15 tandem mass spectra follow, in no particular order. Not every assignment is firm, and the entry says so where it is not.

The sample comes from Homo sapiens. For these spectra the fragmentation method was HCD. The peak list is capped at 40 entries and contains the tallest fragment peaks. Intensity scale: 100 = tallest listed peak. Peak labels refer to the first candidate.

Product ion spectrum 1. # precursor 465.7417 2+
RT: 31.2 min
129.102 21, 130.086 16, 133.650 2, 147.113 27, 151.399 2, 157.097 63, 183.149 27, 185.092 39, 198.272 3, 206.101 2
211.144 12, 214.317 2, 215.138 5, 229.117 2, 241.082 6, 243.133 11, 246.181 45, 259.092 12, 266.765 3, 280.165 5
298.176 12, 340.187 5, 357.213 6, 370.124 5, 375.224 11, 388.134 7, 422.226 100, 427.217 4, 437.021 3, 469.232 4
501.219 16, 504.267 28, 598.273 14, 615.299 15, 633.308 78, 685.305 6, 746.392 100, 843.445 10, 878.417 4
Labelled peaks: 129.10 y1-H2O; 130.09 y1-NH3; 147.11 y1; 157.10 a2; 183.15 internal-PL-CO; 185.09 b2; 211.14 internal-PL; 215.14 internal-LE-CO; 229.12 internal-EV; 241.08 internal-EE-H2O; 243.13 internal-LE; 246.18 y2; 259.09 internal-EE; 280.17 b3-H2O; 298.18 b3; 340.19 internal-PLE; 357.21 y3-H2O; 370.12 internal-EEE-H2O; 375.22 y3; 388.13 internal-EEE; 422.23 y7++; 427.22 b4; 469.23 internal-PLEE; 501.22 internal-LEEE; 504.27 y4; 598.27 internal-PLEEE; 615.30 y5-H2O; 633.31 y5; 685.31 b6; 746.39 y6; 843.45 y7
Peptide matches:
* SPLEEEVK 99%

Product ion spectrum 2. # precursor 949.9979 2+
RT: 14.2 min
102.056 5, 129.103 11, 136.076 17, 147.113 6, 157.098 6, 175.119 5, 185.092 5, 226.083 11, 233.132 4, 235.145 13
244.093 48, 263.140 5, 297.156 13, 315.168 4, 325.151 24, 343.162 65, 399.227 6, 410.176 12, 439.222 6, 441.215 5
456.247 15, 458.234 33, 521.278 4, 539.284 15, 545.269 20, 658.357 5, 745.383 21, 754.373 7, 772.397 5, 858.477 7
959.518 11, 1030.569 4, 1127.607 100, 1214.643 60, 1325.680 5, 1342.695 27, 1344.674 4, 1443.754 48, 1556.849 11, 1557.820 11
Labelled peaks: 102.06 a1; 157.10 internal-SP-CO; 175.12 y1; 185.09 internal-SP; 441.22 y4-NH3; 458.23 y4; 545.27 y5; 658.36 y6; 745.38 y7; 858.48 y8; 959.52 y9; 1030.57 y10; 1127.61 y11; 1214.64 y12; 1325.68 y13-NH3; 1342.70 y13; 1443.75 y14; 1556.85 y15
Peptide matches:
* EIVLTQSPATLSLSPGER picked at isotope +1 90%

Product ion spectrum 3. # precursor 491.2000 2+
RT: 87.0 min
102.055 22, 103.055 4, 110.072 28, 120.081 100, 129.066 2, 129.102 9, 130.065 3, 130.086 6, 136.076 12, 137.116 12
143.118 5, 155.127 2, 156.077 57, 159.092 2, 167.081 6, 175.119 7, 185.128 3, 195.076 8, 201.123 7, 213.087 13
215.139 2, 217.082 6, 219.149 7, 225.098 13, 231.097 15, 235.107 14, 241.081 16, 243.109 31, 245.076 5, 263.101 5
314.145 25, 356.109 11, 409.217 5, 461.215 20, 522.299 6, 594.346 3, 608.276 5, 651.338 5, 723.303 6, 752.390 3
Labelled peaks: 102.06 a1; 110.07 imm(H); 120.08 imm(F); 156.08 y1; 217.08 internal-ED-CO; 225.10 y2-H2O; 231.10 a2; 235.11 internal-DF-CO; 241.08 b2-H2O; 243.11 y2; 245.08 internal-ED; 263.10 internal-DF; 314.15 y3; 356.11 b3-H2O; 461.22 y4; 608.28 y5; 723.30 y6
Peptide matches:
* EEDFFASH 99%

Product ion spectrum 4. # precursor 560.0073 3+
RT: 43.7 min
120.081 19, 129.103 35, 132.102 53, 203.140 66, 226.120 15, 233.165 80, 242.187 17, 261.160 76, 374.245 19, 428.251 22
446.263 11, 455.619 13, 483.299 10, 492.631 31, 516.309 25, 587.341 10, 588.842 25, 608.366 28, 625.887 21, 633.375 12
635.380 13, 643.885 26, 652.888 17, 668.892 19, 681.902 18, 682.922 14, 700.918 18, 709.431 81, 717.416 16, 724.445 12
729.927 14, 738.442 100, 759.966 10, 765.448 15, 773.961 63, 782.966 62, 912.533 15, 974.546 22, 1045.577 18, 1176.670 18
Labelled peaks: 120.08 imm(F); 132.10 y1; 203.14 y2; 226.12 internal-PQ; 233.17 a2; 242.19 internal-IK; 261.16 b2; 374.25 b3; 428.25 y4; 483.30 y9++; 588.84 y11++; 625.89 b11++; 652.89 y12++; 700.92 y13-NH3++; 709.43 y13++; 729.93 b13-NH3++; 738.44 b13++; 765.45 b14-NH3++; 773.96 b14++; 782.97 y14++; 912.53 b8; 1176.67 y11
Peptide matches:
* IFIKPNAQKPLPQAL 99%

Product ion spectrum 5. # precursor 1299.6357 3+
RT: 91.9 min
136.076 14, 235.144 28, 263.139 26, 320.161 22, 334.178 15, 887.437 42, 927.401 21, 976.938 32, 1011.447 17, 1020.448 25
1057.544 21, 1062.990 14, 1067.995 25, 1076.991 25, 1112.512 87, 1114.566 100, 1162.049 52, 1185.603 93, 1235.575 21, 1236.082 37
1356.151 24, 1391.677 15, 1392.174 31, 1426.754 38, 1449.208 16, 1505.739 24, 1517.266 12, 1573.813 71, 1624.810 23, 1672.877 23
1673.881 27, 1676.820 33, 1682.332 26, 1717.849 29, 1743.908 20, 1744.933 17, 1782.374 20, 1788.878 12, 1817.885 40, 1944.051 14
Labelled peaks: 136.08 imm(Y); 235.14 a2; 263.14 b2; 320.16 y3; 334.18 b3; 887.44 y8; 927.40 b17++; 976.94 b18++; 1011.45 b19-H2O++; 1020.45 b19++; 1057.54 y10; 1068.00 b20-H2O++; 1076.99 b20++; 1112.51 b21++; 1114.57 y11; 1162.05 b22++; 1185.60 y12; 1235.58 b23++; 1236.08 b23++ isotope; 1356.15 b25++; 1391.68 b26++; 1392.17 b26++ isotope; 1426.75 y14; 1573.81 y15; 1672.88 y16; 1673.88 y16 isotope; 1743.91 y17; 1788.88 b34++; 1944.05 y19
Peptide matches:
* VYAEADSQESADHLAHEVSLAVFQLAGGIGERPQPGF picked at isotope +1 85%
* another sequence or form 15%

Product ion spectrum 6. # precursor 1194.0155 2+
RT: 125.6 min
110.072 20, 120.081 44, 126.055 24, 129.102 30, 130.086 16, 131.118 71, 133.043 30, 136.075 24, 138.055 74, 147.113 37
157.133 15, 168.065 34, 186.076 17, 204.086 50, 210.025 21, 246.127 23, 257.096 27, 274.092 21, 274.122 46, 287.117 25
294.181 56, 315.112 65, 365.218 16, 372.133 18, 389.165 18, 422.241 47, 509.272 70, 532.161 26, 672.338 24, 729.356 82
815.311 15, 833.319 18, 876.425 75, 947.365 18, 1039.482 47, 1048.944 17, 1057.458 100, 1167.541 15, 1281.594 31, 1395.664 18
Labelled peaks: 120.08 imm(F); 129.10 y1-H2O; 130.09 y1-NH3; 133.04 imm(C(cam)); 136.08 imm(Y); 147.11 y1; 246.13 a2; 274.12 b2; 294.18 y2; 315.11 internal-C(cam)PG; 365.22 y3; 372.13 internal-PGC(cam)G; 422.24 y4; 509.27 y5; 532.16 internal-PGC(cam)GC(cam); 672.34 y6; 729.36 y7; 876.43 y8; 1039.48 y9; 1048.94 y19-NH3++; 1057.46 y19++; 1167.54 y10; 1281.59 y11
Peptide matches:
* LC(cam)PGC(cam)GC(cam)STLNQYFGYSGAFK 99%

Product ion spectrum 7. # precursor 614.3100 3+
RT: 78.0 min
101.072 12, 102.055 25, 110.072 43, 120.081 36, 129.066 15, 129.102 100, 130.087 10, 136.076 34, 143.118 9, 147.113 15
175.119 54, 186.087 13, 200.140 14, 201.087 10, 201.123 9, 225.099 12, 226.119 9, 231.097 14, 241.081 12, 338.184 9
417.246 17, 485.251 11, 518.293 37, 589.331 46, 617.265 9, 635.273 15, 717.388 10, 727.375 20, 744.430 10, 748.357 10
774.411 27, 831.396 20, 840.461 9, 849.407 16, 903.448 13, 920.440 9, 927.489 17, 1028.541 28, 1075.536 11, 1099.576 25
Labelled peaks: 101.07 imm(Q); 102.06 a1; 110.07 imm(H); 175.12 y1; 186.09 internal-GQ; 201.09 internal-AE; 201.12 internal-LS; 225.10 internal-SH; 231.10 a2; 241.08 b2-H2O; 338.18 internal-LSH; 417.25 y3; 518.29 y4; 589.33 y5; 635.27 b6-H2O; 717.39 y6; 748.36 b7-H2O; 774.41 y7; 849.41 b8-H2O; 903.45 y8; 920.44 b9-H2O; 1075.54 y10
Peptide matches:
* EEGLSHLTAEGQATLER 90%

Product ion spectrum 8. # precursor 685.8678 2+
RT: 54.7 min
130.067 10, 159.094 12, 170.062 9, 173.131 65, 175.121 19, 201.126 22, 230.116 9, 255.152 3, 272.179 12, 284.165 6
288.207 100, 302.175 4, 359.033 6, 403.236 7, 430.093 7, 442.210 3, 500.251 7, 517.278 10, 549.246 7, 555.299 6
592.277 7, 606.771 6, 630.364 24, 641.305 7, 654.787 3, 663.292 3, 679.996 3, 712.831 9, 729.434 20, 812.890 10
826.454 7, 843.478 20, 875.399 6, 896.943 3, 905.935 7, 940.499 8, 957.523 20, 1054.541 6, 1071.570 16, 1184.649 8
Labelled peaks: 159.09 imm(W); 175.12 y1; 272.18 a2; 288.21 y2; 403.24 y3; 442.21 internal-NNNV; 500.25 y4-NH3; 517.28 y4; 630.36 y5; 729.43 y6; 826.45 y7-NH3; 843.48 y7; 940.50 y8-NH3; 957.52 y8; 1054.54 y9-NH3; 1071.57 y9; 1184.65 y10
Peptide matches:
* WLNNNVLNDLR 99%

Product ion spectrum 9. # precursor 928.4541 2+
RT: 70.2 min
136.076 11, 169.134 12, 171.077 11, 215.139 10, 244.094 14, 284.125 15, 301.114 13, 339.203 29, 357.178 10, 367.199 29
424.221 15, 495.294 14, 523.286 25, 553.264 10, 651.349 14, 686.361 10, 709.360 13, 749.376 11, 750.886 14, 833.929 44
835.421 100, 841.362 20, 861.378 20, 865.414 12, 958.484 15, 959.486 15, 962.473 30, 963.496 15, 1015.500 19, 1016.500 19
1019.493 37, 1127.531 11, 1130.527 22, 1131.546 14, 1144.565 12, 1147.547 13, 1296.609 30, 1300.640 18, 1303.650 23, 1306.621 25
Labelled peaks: 284.13 b3; 367.20 y4; 424.22 y5; 553.26 y6; 709.36 y8; 749.38 y16-H2O++; 835.42 y18++; 1130.53 b12-NH3; 1147.55 b12; 1303.65 b14
Peptide matches:
* GEPGDVGPQGPRGVQ(deam)GPPGP 90%

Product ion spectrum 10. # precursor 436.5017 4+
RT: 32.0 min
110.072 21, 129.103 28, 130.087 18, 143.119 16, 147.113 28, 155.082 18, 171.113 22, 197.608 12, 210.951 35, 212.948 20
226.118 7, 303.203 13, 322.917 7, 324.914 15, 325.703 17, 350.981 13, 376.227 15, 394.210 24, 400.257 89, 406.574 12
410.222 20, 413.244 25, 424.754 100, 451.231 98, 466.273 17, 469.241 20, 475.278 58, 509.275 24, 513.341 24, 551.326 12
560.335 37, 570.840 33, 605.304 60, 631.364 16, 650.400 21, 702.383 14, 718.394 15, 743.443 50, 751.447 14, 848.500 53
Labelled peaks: 110.07 imm(H); 129.10 y1-H2O; 130.09 y1-NH3; 143.12 a1; 147.11 y1; 155.08 internal-GP; 171.11 b1; 303.20 y3; 325.70 y6++; 376.23 y7++; 400.26 y4; 424.75 y8++; 466.27 y9-H2O++; 475.28 y9++; 513.34 y5; 551.33 y11-H2O++; 560.34 y11++; 650.40 y6; 751.45 y7; 848.50 y8
Peptide matches:
* (ac)-KGNKGPGLTPTHLPGVK 90%

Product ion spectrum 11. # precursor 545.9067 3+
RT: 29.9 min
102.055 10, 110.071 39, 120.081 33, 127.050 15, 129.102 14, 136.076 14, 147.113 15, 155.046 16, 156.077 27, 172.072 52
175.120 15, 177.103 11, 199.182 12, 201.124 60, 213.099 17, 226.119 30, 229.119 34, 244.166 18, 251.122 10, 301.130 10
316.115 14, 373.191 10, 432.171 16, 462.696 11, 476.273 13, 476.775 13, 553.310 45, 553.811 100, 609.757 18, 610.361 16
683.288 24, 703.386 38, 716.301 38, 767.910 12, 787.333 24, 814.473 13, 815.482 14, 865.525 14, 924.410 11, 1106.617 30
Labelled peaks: 102.06 imm(E); 110.07 imm(H); 120.08 imm(F); 136.08 imm(Y); 155.05 b2-NH3; 156.08 y1; 172.07 b2; 213.10 y2; 432.17 internal-MYH; 609.76 y10++; 683.29 y11++; 716.30 y6; 787.33 y7
Peptide matches:
* GNVFMYHAPENYGH 99%

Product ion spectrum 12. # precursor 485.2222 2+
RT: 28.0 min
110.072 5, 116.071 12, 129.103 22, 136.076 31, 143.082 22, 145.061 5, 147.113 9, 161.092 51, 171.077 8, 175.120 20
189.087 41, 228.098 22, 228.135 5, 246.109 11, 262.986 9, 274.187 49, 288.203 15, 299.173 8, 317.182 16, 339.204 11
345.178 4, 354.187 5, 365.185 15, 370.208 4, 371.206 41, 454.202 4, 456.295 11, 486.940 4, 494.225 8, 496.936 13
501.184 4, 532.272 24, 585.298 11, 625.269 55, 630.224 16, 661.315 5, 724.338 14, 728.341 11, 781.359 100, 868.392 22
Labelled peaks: 129.10 y1-H2O; 145.06 internal-SG; 147.11 y1; 161.09 a2; 171.08 b2-H2O; 189.09 b2; 228.10 b3-H2O; 246.11 b3; 317.18 a4; 345.18 b4; 365.19 y3; 494.23 y4; 625.27 y5; 724.34 y6; 781.36 y7; 868.39 y8
Peptide matches:
* TSGVMESMK 99%

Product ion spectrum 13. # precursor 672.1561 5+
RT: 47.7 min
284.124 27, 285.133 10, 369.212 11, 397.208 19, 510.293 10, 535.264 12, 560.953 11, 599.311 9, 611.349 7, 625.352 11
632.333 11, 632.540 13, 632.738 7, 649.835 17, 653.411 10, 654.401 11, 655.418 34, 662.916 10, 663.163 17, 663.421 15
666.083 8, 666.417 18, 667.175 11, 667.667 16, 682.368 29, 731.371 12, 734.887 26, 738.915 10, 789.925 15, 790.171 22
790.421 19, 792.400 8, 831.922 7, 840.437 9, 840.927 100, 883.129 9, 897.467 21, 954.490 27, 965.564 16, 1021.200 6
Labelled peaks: 284.12 internal-PAD; 285.13 internal-FH; 397.21 internal-PADL; 510.29 internal-PADLL; 535.26 y9++; 560.95 y15+++; 599.31 y10++; 649.84 y11++; 731.37 y19+++; 734.89 y13++; 792.40 y14++; 831.92 y15-H2O++; 840.44 y22+++; 840.93 y15++; 883.13 y23+++; 897.47 y16++; 954.49 y17++
Peptide matches:
* AQPADLLKVLDFHNLPDGITKTTGFC(cam)ATRR picked at isotope +1 80%
* AQ(deam)PADLLKVLDFHNLPDGITKTTGFC(cam)ATRR 5%
Either deamidation, or the instrument picked a heavier isotope.

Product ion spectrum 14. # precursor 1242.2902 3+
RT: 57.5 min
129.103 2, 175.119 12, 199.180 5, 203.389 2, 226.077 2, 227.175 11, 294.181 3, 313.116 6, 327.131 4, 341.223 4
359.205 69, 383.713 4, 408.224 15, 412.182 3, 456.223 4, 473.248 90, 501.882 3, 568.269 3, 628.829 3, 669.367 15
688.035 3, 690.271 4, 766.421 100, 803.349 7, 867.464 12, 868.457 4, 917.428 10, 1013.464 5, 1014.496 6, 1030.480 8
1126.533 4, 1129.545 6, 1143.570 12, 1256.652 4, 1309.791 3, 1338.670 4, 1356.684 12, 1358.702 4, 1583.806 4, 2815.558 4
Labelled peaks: 175.12 y1; 199.18 a2; 227.18 b2; 294.18 internal-PPV; 327.13 internal-NPD; 341.22 b3; 359.21 y3; 383.71 y7++; 408.22 internal-PPVN; 456.22 y4-NH3; 473.25 y4; 669.37 y6; 690.27 internal-PDNSFE; 766.42 y7; 867.46 y8; 1013.46 b9-NH3; 1014.50 y9; 1030.48 b9; 1126.53 b10-NH3; 1129.55 y10; 1143.57 b10; 1256.65 b11; 1356.68 y12; 1583.81 y14
Peptide matches:
* ILNPDNSFEILVDQSVVNSGNLLNDM(ox)TPPVNPSR 90%

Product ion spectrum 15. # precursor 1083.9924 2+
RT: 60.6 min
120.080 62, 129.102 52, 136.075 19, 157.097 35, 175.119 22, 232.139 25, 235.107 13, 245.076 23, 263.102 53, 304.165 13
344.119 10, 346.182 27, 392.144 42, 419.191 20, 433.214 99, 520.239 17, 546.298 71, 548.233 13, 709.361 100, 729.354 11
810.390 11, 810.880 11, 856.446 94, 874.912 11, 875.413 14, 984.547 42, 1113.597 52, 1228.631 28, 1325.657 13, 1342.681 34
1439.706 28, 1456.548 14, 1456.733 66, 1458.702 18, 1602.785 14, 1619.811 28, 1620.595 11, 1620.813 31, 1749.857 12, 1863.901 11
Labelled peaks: 120.08 imm(F); 129.10 a2; 136.08 imm(Y); 157.10 b2; 175.12 y1; 232.14 y2; 235.11 internal-FD-CO; 245.08 internal-DE; 263.10 internal-FD; 304.17 b3; 344.12 internal-NND; 346.18 y3; 392.14 internal-FDE; 419.19 b4; 433.21 y4; 520.24 a5; 546.30 y5; 548.23 b5; 709.36 y6
Peptide matches:
* GVFDEYNNDEKFYLSNGR 99%